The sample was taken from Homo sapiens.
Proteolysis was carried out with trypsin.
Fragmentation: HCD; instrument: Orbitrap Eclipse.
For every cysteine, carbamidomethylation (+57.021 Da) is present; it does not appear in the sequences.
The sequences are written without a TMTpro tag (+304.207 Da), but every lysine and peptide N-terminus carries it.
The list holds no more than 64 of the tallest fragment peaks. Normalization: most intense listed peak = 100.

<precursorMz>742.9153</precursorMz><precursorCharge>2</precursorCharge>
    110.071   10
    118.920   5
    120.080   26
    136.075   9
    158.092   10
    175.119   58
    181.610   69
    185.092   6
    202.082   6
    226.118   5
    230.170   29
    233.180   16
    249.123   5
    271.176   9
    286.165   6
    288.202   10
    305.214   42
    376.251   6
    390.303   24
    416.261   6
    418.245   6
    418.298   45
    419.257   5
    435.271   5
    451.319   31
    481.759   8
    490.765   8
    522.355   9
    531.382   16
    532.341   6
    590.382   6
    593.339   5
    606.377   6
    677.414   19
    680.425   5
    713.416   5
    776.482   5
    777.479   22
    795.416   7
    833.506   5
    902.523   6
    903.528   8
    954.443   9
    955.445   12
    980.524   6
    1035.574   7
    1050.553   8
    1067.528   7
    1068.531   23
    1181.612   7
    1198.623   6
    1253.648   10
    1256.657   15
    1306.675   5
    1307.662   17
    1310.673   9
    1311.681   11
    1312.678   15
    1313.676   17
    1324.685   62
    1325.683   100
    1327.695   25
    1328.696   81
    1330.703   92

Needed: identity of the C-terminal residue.
It is arginine (R).

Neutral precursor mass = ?
Take the m/z, subtract 1.00728, multiply what remains by 2, and you get 1483.816 Da.

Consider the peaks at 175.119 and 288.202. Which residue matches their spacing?
They sit 113.083 apart, and that matches leucine or isoleucine (L/I) (residue mass 113.084).

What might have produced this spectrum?
LLCSNSAFLR - confident, 99%

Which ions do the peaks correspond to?
175.119 y1
288.202 y2
435.271 y3
593.339 y5
954.443 y8
1067.528 y9
418.298 b1
531.382 b2
1050.553 b7
158.092 y1-NH3
271.176 y2-NH3
418.245 y3-NH3
390.303 a1
120.080 Imm-F
305.214 tag ion